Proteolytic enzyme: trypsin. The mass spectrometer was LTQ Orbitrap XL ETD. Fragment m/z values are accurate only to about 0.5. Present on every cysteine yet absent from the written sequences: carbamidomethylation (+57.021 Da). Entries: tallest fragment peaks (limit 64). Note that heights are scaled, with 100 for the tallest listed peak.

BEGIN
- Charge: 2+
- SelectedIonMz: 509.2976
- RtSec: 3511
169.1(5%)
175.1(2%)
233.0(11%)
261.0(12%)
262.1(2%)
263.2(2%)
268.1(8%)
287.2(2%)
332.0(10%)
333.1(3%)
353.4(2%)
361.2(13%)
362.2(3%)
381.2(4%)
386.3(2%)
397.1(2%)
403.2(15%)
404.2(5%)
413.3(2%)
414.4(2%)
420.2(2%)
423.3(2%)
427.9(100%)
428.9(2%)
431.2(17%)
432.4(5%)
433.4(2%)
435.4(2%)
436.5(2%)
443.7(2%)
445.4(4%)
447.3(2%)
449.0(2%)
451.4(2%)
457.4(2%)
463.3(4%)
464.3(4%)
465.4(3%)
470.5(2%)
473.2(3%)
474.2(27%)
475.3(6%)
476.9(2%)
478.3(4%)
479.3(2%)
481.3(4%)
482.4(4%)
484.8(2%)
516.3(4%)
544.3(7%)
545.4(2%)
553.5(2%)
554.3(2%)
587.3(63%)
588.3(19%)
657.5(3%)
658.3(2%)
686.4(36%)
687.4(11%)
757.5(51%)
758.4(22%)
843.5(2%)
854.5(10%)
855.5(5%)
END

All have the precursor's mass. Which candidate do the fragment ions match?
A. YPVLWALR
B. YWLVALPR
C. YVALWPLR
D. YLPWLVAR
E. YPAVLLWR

E - YPAVLLWR. Matched b and y ion counts: 9 for A, 5 for B, 6 for C, 4 for D and 14 for E.

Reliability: 0.99
Labelled peaks: 175.1 (y1), 233.0 (a2), 261.0 (b2), 332.0 (b3), 361.2 (y2), 362.2 (y2 M+1), 403.2 (a4), 427.9 (y7^2), 431.2 (b4), 474.2 (y3), 475.3 (y3 M+1), 516.3 (a5), 544.3 (b5), 545.4 (b5 M+1), 587.3 (y4), 588.3 (y4 M+1), 657.5 (b6), 658.3 (b6 M+1), 686.4 (y5), 687.4 (y5 M+1), 757.5 (y6), 758.4 (y6 M+1), 843.5 (b7), 854.5 (y7), 855.5 (y7 M+1)